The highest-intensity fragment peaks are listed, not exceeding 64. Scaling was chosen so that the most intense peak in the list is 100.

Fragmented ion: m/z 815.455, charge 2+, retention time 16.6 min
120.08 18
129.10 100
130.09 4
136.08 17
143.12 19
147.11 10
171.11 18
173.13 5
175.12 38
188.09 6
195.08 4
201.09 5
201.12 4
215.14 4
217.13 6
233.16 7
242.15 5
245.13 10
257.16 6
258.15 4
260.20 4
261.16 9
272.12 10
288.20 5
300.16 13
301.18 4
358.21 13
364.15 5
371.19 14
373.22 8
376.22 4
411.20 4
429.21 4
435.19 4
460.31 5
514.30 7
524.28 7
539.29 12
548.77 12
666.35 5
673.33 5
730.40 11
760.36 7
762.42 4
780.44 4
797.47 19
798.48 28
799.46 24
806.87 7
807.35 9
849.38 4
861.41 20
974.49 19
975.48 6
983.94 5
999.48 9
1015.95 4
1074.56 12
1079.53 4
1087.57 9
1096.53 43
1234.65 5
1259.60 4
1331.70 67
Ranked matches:
#1 AVKPFLITSGNEPTR - 0.99
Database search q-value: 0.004; Measured neutral mass: 1628.895 Da
Fragment annotation:
175.12: y1
373.22: y3
673.33: y6
760.36: y7
861.41: y8
974.49: y9
1087.57: y10
1234.65: y11
1331.70: y12
666.35: y12(2+)
730.40: y13(2+)
171.11: b2
143.12: a2
358.21: internal PFL
120.08: immonium F

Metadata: Proteins were subjected to digestion with trypsin. Instrument and fragmentation method: Q Exactive HF, HCD.